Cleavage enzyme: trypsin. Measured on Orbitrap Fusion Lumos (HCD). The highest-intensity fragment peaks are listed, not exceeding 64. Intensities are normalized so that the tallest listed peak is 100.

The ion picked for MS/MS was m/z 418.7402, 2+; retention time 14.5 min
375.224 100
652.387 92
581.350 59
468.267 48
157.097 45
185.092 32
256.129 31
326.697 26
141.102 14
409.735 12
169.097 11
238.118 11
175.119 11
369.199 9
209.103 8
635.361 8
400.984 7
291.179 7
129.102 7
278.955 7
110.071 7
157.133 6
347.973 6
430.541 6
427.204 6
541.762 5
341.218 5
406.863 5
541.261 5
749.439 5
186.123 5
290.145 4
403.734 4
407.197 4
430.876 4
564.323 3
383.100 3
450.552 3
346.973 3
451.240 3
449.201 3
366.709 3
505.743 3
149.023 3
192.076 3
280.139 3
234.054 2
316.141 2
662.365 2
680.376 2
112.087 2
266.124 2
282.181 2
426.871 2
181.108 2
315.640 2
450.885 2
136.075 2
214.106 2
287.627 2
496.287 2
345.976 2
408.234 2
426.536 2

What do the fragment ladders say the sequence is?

A neutral mass of 835.466 Da follows from the precursor at m/z 418.7402 with charge 2+.

y ions, from the C-terminus, starting at water plus a proton (19.018):
y1 175.119: +156.101 = R
y2 369.199: +194.080 = H(+57.02)
y3 468.267: +99.068 = V
y4 581.350: +113.083 = L/I
y5 652.387: +71.037 = A
y6 749.439: +97.052 = P
Step from the final y ion to the whole peptide (MH+): 87.03 = S

b series, N-terminal end first, starting from the mass of a proton (1.007):
b2 185.092: +184.085 = possibly P + S (order not shown)
b3 256.129: +71.037 = A
b? 662.365: +406.236 = a gap, not read here
From the last b ion to the whole peptide (MH+ - H2O): 156.10 = R

The match is the peptide SPAIVH(+57.02)R. Its calculated mass is 835.466 Da. These steps cannot tell L from I.

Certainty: 90%
Ions assigned:
175.119	y1
369.199	y2
468.267	y3
581.350	y4
291.179	y4^2+
652.387	y5
326.697	y5^2+
749.439	y6
375.224	y6^2+
185.092	b2
256.129	b3
662.365	b6
451.240	y3-NH3
564.323	y4-NH3
635.361	y5-NH3
366.709	y6-NH3^2+
238.118	b3-H2O
157.097	a2
409.735	precursor-H2O^2+
141.102	internal PA-CO
169.097	internal PA
282.181	internal PAI
110.071	imm H
112.087	imm R-NH3